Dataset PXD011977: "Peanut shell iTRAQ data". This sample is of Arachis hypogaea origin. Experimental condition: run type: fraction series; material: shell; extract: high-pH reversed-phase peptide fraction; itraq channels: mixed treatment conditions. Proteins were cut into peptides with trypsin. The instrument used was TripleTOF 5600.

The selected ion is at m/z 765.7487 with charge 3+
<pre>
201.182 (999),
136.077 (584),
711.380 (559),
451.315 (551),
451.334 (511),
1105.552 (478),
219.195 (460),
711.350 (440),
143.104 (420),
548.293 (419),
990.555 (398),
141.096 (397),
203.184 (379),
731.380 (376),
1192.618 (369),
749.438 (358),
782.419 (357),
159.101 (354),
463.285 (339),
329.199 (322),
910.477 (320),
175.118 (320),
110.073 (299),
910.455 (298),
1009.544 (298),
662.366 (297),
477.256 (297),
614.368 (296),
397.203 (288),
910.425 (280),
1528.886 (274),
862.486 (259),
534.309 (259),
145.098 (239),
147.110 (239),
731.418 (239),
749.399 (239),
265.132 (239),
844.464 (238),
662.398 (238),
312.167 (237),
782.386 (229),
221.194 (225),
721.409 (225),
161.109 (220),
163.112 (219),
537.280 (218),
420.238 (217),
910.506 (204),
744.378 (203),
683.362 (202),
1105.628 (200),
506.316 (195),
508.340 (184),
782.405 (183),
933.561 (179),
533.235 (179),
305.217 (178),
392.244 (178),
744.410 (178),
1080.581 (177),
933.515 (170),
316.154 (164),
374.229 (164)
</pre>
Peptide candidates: {"(itraq8)-SAAQSIAGISPTYSQSLPGR": "very strong"}
Modifications: an iTRAQ 8-plex tag on the N-terminus | Molecular formula: C92[13C]7H163N28[15N]O33 | Theoretical neutral mass: 2294.2173 Da | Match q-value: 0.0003 | Protein match: Non-specific lipid-transfer protein (Ahy_B02g061483, A0A445AL69)
Labelled peaks:
| m/z | ion |
|---|---|
| 136.077 | imm Y |
| 175.118 | y1 |
| 312.167 | y3-NH3 |
| 329.199 | y3 |
| 392.244 | b1 |
| 463.285 | b2 |
| 506.316 | a3 |
| 534.309 | b3 |
| 662.366 | b4 |
| 721.409 | a5 |
| 731.380 | b5-H2O |
| 744.410 | y7 |
| 749.399 | b5 |
| 844.464 | b6-H2O |
| 862.486 | b6 |
| 933.515 | b7 |
| 990.555 | b8 |
| 1105.552 | y10 |
| 1192.618 | y11 |